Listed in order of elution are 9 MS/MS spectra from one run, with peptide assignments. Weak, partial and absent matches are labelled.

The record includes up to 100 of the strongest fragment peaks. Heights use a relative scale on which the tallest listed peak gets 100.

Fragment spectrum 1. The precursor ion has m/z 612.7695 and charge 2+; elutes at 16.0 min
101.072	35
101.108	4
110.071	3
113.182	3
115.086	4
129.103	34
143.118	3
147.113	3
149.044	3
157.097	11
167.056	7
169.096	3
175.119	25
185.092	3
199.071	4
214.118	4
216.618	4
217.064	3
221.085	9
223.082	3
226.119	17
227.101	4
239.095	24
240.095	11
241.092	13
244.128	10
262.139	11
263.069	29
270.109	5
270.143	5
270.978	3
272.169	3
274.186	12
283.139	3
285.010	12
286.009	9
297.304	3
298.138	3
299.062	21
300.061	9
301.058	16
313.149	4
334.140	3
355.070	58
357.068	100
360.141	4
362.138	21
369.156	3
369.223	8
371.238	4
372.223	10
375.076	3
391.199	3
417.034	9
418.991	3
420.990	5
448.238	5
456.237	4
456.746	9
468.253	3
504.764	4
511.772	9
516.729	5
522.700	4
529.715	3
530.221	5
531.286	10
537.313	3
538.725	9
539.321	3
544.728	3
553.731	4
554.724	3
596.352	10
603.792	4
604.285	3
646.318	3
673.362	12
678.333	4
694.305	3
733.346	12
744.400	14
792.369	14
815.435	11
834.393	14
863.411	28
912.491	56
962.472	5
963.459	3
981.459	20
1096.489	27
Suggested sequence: M[Oxidation]DVANTESVDK [80%]
Annotated peaks: y1 +K 147.113 | y2 +D 262.139 | y4 +SV 448.238 | y6 +TE 678.333 | y7 +N 792.369 | y8 +A 863.411 | y9 +V 962.472 | b2 +M[Oxidation]D 263.069 | b3 +V 362.138 | y1-H2O 129.103 | y2-H2O 244.128 | b2-CH4SO 199.071 | b3-CH4SO 298.138 | a3 334.140 | immonium K 101.108

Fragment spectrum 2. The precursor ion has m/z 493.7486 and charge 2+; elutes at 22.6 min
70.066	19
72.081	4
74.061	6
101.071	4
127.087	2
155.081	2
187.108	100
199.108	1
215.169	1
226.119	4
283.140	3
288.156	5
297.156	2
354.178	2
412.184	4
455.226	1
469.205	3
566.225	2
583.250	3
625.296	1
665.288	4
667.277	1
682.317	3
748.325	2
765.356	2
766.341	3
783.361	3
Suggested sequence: unidentified

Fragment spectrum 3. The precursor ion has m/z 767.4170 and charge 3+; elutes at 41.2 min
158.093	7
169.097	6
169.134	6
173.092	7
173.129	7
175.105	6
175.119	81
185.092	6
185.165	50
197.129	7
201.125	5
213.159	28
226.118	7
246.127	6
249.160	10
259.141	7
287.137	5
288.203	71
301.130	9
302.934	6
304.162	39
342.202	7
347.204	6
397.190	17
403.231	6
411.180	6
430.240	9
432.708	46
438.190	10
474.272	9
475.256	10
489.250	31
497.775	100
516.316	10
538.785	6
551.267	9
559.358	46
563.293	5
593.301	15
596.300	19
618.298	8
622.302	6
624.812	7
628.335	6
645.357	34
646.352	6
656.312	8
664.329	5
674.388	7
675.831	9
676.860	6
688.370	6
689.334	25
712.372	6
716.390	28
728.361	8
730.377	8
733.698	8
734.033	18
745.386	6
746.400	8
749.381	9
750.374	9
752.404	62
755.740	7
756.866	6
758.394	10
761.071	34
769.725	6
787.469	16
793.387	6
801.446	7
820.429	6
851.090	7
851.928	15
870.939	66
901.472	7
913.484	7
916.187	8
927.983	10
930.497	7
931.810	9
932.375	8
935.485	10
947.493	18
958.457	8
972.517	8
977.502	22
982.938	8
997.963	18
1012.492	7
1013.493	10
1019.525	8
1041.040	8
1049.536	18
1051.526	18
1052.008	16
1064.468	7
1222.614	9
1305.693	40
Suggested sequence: TTARPRPVDTGSLC[Carbamidomethyl]LDLVATR picked at isotope +1 [90%]
Share of listed intensity explained: 33%
Cleavages seen: 9 of 20
Protein's organism: Frankia alni
Annotated peaks: y1 +R 175.119 | y3 +AT 347.204 | y5 +LV 559.358 | y6 +D 674.388 | y7 +L 787.469 | y8 +C[Carbamidomethyl] 947.493 | y12 1305.693 | y17^2 935.485 | b4 430.240 | b6^2 +PR 342.202 | b9^2 +PVD 497.775 | b13^2 676.860 | b16^2 +C[Carbamidomethyl]LD 870.939 | y1-NH3 158.093 | y2-NH3 259.141 | b2-H2O 185.092 | b9-NH3 977.502 | b12-NH3 1222.614 | a2 175.105 | p-H2O^3 761.071

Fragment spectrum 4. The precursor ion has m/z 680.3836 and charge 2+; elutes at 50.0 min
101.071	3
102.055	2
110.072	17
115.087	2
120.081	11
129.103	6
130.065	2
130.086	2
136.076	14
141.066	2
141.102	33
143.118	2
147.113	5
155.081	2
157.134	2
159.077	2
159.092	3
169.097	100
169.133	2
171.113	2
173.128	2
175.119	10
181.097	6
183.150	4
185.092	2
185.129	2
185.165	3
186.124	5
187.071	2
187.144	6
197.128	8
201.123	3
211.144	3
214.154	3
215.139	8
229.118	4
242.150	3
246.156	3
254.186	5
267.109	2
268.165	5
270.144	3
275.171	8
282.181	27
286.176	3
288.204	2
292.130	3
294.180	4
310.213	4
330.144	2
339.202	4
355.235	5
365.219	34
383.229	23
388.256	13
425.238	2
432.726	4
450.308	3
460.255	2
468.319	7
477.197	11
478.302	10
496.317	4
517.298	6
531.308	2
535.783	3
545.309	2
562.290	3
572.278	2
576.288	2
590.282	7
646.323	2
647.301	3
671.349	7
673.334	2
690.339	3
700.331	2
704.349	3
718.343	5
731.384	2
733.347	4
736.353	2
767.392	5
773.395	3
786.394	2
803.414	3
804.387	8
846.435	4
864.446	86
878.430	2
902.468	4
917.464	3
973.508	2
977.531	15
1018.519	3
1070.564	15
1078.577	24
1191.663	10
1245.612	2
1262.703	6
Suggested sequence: PAITLPSYELGAK [99%]
Precursor mass error: +5.9 ppm
Share of listed intensity explained: 72%
Cleavages seen: 10 of 12
Protein's organism: Frankia alni
Annotated peaks: y1 +K 147.113 | y3 +GA 275.171 | y4 +L 388.256 | y5 +E 517.298 | y7 +SY 767.392 | y8 +P 864.446 | y8^2 432.726 | y9 +L 977.531 | y10 +T 1078.577 | y11 +I 1191.663 | y12 +A 1262.703 | b2 +PA 169.097 | b3 +I 282.181 | b4 +T 383.229 | b5 +L 496.317 | y1-H2O 129.103 | y1-NH3 130.086 | y2-NH3 201.123 | y8-H2O 846.435 | b4-H2O 365.219 | b5-H2O 478.302 | a2 141.102 | a3 254.186 | a4 355.235 | a5 468.319 | internal LG-CO 143.118 | internal AI-CO 157.134 | internal LG 171.113 | internal LP-CO 183.150 | internal PS 185.092 | internal AI 185.129 | internal IT-CO 187.144 | internal IT-H2O 197.128 | internal LP 211.144 | internal IT 215.139 | internal LGA 242.150 | internal AIT-H2O 268.165 | internal AIT 286.176 | internal PSYE 477.197 | internal PSYEL 590.282 | internal PSYELG 647.301 | immonium E 102.055 | immonium Y 136.076

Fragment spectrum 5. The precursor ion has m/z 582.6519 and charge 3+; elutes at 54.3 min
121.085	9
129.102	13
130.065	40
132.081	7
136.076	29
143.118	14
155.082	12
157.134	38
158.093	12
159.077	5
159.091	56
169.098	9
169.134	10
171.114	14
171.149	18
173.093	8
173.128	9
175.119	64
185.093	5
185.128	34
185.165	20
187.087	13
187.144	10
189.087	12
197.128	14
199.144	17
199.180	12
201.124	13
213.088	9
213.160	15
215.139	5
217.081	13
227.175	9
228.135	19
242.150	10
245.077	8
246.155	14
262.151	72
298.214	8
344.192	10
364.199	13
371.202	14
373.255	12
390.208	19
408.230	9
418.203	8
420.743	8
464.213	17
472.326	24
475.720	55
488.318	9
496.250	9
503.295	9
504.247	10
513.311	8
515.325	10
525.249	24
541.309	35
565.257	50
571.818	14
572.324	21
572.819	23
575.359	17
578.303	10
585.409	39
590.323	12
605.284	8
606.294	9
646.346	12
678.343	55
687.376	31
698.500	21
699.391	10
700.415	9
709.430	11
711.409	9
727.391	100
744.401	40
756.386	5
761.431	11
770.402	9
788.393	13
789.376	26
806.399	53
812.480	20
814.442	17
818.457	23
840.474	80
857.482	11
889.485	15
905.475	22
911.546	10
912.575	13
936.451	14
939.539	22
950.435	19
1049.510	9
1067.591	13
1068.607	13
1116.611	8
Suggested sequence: RVDGIWLVQLTSDSR picked at isotope +1 [99%]
Share of listed intensity explained: 40%
Cleavages seen: 10 of 14
Protein's organism: Frankia alni
Annotated peaks: y1 +R 175.119 | y2 +S 262.151 | y4 +SD 464.213 | y5 +T 565.257 | y6 +L 678.343 | y7 +Q 806.399 | y8 +V 905.475 | b3 +RVD 371.202 | b5 +GI 541.309 | b6 +W 727.391 | b6^2 364.199 | b7 +L 840.474 | b7^2 420.743 | b8 +V 939.539 | b9 +Q 1067.591 | y1-NH3 158.093 | y7-H2O 788.393 | y7-NH3 789.376 | a5 513.311 | a6 699.391 | a7 812.480 | a8 911.546 | immonium W 159.091

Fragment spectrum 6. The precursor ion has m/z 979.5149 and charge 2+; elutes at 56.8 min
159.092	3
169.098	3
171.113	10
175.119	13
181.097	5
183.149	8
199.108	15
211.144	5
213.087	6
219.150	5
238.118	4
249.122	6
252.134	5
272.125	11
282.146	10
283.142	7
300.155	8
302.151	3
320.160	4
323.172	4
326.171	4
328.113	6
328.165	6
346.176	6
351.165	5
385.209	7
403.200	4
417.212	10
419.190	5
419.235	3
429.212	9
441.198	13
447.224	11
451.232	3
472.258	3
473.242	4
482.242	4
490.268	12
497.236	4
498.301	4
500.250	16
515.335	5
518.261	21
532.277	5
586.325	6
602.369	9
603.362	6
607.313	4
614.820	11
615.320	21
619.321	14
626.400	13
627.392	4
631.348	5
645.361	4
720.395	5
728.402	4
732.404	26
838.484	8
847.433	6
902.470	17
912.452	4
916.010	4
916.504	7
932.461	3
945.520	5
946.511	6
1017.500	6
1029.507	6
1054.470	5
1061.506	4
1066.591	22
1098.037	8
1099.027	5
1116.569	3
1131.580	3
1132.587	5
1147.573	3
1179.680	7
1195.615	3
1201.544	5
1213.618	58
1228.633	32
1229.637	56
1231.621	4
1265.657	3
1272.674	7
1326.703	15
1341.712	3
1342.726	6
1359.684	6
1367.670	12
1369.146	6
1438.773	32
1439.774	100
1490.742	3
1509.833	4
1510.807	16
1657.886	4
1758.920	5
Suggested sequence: TPTFAPLPGQVDLPAFER picked at isotope +2 [98%]
Share of listed intensity explained: 52%
Cleavages seen: 12 of 17
Protein's organism: Frankia alni
Annotated peaks: y1 +R 175.119 | y3 +FE 451.232 | y5 +PA 619.321 | y6 +L 732.404 | y7 +D 847.433 | y10 +GQV 1131.580 | y11 +P 1228.633 | y11^2 614.820 | y12 +L 1341.712 | y13 +P 1438.773 | b2 +TP 199.108 | b3 +T 300.155 | b4 +F 447.224 | b5 +A 518.261 | b6 +P 615.320 | b7 +L 728.402 | b2-H2O 181.097 | b3-H2O 282.146 | b4-H2O 429.212 | b5-H2O 500.250 | a2 171.113 | a5 490.268 | internal PGQ 283.142 | internal TFA-H2O 302.151 | internal TFA 320.160 | internal DLP 326.171 | internal PTF-H2O 328.165 | internal PTF 346.176 | internal PTFA 417.212 | internal PGQVD 497.236 | y10 iso1 1132.587 | y11 iso1 1229.637 | y12 iso1 1342.726 | y13 iso1 1439.774

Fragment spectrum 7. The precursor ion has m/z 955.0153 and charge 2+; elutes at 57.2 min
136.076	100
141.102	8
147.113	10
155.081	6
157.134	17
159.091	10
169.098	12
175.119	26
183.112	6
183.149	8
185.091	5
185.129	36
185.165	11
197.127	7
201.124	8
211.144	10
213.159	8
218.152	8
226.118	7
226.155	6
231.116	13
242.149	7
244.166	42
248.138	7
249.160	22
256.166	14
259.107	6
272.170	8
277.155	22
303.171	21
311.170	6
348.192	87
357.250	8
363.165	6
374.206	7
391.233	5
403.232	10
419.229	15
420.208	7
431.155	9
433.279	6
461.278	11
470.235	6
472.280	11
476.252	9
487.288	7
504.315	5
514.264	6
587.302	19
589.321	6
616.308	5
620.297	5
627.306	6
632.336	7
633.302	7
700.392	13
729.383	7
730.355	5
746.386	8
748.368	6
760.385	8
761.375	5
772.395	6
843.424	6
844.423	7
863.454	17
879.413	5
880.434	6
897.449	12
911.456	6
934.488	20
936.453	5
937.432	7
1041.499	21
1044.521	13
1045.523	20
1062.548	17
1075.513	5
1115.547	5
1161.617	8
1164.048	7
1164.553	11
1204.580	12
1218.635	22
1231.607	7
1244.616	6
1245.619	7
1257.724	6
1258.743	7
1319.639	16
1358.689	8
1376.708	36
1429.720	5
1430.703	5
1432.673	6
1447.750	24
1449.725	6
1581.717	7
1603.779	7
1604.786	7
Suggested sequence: ALYLAGTGVQAYIDDLPK picked at isotope +1 [99%]
Share of listed intensity explained: 52%
Cleavages seen: 15 of 17
Protein's organism: Frankia alni
Annotated peaks: y1 +K 147.113 | y2 +P 244.166 | y3 +L 357.250 | y4 +D 472.280 | y5 +D 587.302 | y6 +I 700.392 | y7 +Y 863.454 | y8 +A 934.488 | y9 +Q 1062.548 | y10 +V 1161.617 | y11 +G 1218.635 | y13 +GT 1376.708 | y14 +A 1447.750 | b2 +AL 185.129 | b3 +Y 348.192 | b4 +L 461.278 | y2-H2O 226.155 | y9-NH3 1045.523 | y13-H2O 1358.689 | y14-H2O 1429.720 | a2 157.134 | a4 433.279 | internal LP-CO 183.149 | internal LP 211.144 | internal LAG 242.149 | internal LY-CO 249.160 | internal LY 277.155 | internal QAY 363.165 | internal QAYI 476.252 | immonium Y 136.076

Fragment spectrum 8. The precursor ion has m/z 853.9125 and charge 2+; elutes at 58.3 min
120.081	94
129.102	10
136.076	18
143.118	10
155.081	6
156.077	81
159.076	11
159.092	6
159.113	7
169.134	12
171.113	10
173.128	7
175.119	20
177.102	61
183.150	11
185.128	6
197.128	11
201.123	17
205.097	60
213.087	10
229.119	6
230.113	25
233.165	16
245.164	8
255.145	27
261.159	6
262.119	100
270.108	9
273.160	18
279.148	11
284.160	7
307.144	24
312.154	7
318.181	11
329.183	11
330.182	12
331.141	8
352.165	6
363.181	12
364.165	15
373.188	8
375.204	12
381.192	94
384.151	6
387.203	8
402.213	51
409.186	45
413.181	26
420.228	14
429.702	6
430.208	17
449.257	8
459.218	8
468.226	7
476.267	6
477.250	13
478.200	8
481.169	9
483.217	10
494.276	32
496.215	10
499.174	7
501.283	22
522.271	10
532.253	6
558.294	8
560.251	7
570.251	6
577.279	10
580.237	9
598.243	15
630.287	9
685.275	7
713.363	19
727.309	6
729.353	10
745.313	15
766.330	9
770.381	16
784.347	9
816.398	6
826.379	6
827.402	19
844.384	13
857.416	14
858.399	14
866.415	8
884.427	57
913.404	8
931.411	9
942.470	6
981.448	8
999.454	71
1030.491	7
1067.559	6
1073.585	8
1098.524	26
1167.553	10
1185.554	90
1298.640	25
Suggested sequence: GFGFISVDGGGPDVFVH [99%]
Precursor mass error: +0.2 ppm
Share of listed intensity explained: 62%
Cleavages seen: 14 of 16
Protein's organism: Frankia alni
Specificity: one end was not made by the enzyme
Annotated peaks: y1 +H 156.077 | y2 +V 255.145 | y3 +F 402.213 | y4 +V 501.283 | y6 +PD 713.363 | y7 +G 770.381 | y8 +G 827.402 | y9 +G 884.427 | y10 +D 999.454 | y11 +V 1098.524 | y12 +S 1185.554 | y13 +I 1298.640 | b2 +GF 205.097 | b3 +G 262.119 | b4 +F 409.186 | b5 +I 522.271 | y9-H2O 866.415 | y10-H2O 981.448 | y12-H2O 1167.553 | y16-H2O^2 816.398 | a2 177.102 | a4 381.192 | a5 494.276 | internal GP 155.081 | internal IS-CO 173.128 | internal IS 201.123 | internal PD 213.087 | internal FI-CO 233.165 | internal FI 261.159 | internal GPD 270.108 | internal PDV 312.154 | internal GFI 318.181 | internal FGF 352.165 | internal PDVFV 558.294 | immonium F 120.081

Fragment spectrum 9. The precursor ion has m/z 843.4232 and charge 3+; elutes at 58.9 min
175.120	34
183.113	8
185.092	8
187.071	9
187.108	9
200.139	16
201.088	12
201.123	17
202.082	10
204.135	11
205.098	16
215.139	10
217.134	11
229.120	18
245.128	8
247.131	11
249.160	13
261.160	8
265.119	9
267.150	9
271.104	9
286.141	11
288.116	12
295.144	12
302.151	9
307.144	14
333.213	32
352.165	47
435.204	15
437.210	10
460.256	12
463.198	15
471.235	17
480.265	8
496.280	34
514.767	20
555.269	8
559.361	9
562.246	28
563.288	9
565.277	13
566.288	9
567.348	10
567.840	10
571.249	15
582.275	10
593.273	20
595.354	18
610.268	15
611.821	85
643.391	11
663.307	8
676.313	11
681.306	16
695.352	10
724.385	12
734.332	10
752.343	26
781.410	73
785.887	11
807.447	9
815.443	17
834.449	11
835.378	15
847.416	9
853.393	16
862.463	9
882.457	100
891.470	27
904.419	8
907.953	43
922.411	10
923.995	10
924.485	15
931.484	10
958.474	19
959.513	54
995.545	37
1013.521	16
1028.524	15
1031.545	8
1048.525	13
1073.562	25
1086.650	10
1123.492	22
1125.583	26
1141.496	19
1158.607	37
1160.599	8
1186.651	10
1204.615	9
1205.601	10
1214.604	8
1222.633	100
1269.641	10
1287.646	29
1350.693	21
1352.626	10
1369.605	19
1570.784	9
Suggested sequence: FGFFLTPFGYGAPPHGGFAVGIDR picked at isotope +1 [99%]
Share of listed intensity explained: 32%
Cleavages seen: 13 of 23
Protein's organism: Frankia alni
Annotated peaks: y1 +R 175.120 | y4 +GID 460.256 | y8 834.449 | y9 +G 891.470 | y10 +H 1028.524 | y10^2 514.767 | y11 +P 1125.583 | y11^2 563.288 | y12 +P 1222.633 | y12^2 611.821 | y14 +GA 1350.693 | y16 +GY 1570.784 | y16^2 785.887 | y18^2 +PF 907.953 | y19^2 +T 958.474 | b2 +FG 205.098 | b3 +F 352.165 | b16^2 847.416 | y12-H2O 1204.615 | y12-NH3 1205.601 | b6-H2O 695.352 | internal GID 286.141 | internal PFG 302.151 | internal PFGYGA 593.273

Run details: Taxonomy: Frankia alni ACN14a. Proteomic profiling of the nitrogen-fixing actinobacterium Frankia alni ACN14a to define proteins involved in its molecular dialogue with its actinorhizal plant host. Experimental condition: strain: ACN14a. The protease used was trypsin. Instrument = Q Exactive.